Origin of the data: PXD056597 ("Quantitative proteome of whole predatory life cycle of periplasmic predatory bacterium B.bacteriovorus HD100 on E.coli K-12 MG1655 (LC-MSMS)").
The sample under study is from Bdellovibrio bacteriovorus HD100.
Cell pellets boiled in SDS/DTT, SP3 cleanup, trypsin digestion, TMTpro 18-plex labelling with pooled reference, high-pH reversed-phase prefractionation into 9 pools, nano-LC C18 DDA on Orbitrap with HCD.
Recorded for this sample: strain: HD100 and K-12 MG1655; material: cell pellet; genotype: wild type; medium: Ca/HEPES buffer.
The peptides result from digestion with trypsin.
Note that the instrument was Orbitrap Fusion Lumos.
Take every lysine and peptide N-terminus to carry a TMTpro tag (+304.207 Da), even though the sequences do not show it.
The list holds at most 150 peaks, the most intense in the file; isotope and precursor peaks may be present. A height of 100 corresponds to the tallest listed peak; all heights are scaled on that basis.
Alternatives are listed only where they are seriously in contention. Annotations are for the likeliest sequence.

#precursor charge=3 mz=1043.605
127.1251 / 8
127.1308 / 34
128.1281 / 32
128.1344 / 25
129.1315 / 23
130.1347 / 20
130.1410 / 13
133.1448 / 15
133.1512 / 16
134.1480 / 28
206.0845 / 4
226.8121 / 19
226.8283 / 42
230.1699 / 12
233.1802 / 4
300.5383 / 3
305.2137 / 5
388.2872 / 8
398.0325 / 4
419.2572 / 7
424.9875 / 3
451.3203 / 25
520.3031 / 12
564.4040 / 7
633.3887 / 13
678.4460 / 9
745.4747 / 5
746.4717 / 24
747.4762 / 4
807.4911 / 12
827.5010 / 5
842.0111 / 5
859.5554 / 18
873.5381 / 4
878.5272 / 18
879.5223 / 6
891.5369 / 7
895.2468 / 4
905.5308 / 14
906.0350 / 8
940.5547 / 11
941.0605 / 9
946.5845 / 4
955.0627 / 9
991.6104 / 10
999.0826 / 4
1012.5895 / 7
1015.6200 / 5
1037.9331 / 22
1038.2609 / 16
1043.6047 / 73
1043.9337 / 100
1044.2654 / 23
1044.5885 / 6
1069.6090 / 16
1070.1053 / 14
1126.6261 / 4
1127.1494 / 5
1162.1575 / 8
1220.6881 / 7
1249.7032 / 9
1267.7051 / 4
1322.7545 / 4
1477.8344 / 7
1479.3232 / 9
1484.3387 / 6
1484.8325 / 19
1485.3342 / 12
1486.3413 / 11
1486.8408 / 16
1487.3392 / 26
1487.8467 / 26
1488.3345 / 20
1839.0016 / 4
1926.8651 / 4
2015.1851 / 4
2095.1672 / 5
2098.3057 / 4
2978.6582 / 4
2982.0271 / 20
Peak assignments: 451.32 [y1], 564.40 [y2], 678.45 [y3], 807.49 [y4], 878.53 [y5], 991.61 [y6], 1220.69 [y8], 940.55 [y11^2], 419.26 [b1], 520.30 [b2], 633.39 [b3], 746.47 [b4], 859.56 [b5], 946.58 [b6], 1249.70 [b9], 905.53 [b11^2], 955.06 [b12^2], 1069.61 [b14^2], 1126.63 [y15-H2O^2], 1015.62 [b7-H2O], 1037.93 [precursor-NH3^3], 1043.60 [precursor^3], 305.21 [whole tag], 127.13 [tag reporter], 127.13 [tag reporter], 128.13 [tag reporter], 128.13 [tag reporter], 129.13 [tag reporter], 130.13 [tag reporter], 130.14 [tag reporter], 133.14 [tag reporter], 133.15 [tag reporter], 134.15 [tag reporter], 747.48 [b4 isotope], 906.04 [b11^2 isotope], 941.06 [y11^2 isotope], 1038.26 [precursor-NH3^3 isotope], 1043.93 [precursor^3 isotope], 1044.27 [precursor^3 2nd isotope], 1070.11 [b14^2 isotope]
Call: NTLLLSSTDKQVNDIAENIK
How sure: 0.99
Theoretical neutral mass: 3127.7910 Da
Share of listed intensity explained: 66%
Bond coverage: 15 of 19
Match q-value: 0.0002
From protein: Uncharacterized protein (Bd2211, Q6ML12)
Location: 45-64
Taxon: Bdellovibrio bacteriovorus